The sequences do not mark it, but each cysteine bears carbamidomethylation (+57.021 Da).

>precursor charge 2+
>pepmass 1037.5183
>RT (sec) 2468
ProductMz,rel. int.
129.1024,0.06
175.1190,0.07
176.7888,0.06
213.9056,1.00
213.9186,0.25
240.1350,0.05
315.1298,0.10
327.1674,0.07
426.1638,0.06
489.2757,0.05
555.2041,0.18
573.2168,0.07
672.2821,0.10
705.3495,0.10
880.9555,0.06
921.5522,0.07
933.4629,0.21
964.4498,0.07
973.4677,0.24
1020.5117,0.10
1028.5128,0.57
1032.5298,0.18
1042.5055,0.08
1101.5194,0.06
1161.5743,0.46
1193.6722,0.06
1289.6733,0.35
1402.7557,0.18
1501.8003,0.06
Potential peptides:
  EGQEEVLKEVVESEGERK [0.99]
Modified residues: none | Calculated monoisotopic mass: 2073.0226 Da | Mass error: -0.3 ppm | Explained intensity: 56% | Cleavages seen: 9 of 17 | From protein: SWI/SNF complex subunit SMARCC2 (SMARCC2, Q8TAQ2) | Taxon: Homo sapiens | Observed mass: 2073.022 Da | Order taken from the database: E1-Q3, V11-E12, S13-E14, G15-K18
Identified fragments: 1028.5128 [p-18^2+], 1161.5743 [y10], 1289.6733 [y11], 933.4629 [y8], 1032.5298 [y9], 1402.7557 [y12], 555.2041 [b5-18], 705.3495 [y6], 672.2821 [b6], 315.1298 [b3], 1042.5055 [b9], 573.2168 [b5], 129.1024 [y1-18], 1501.8003 [y13], 426.1638 [b4-18], 489.2757 [y4]

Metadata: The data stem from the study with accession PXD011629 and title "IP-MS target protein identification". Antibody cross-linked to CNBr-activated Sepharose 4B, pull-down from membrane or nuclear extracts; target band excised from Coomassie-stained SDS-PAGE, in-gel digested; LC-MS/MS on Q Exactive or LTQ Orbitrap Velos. Conditions of this sample: material: SDS-PAGE gel band of immunoprecipitate; treatment: immunoprecipitation with monoclonal antibody; extract: antibody pull-down, in-gel digest. The proteins were cleaved with trypsin. Which fragmentation method? HCD.